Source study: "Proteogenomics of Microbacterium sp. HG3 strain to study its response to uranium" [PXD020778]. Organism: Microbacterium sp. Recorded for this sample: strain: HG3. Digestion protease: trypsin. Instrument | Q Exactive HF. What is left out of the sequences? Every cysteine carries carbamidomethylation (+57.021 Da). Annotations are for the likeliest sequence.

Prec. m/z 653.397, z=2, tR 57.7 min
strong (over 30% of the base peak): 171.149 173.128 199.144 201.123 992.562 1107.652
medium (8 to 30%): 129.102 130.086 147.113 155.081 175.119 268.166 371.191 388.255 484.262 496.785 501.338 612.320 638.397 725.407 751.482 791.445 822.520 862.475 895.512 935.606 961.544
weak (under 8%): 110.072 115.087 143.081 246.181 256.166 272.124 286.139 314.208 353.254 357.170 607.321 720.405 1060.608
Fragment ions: 171.149 = a2, 1107.652 = y11, 199.144 = b2, 147.113 = y1, 822.520 = y8, 638.397 = y6, 751.482 = y7, 130.086 = y1-NH3, 388.255 = y4, 935.606 = y9, 129.102 = y1-H2O, 371.191 = b4, 501.338 = y5, 272.124 = int VGD, 110.072 = Imm-H, 286.139 = int GDL, 115.087 = int AA-CO, 1060.608 = b11, 246.181 = y2, 143.081 = int AA, 256.166 = b3
Candidate: VVGDLALHLAAVK (99%)
Modified residues: none
Molecular formula: C60H104N16O16
Explained intensity: 48%
Cleavages seen: 10 of 12
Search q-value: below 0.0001
Order taken from the database: none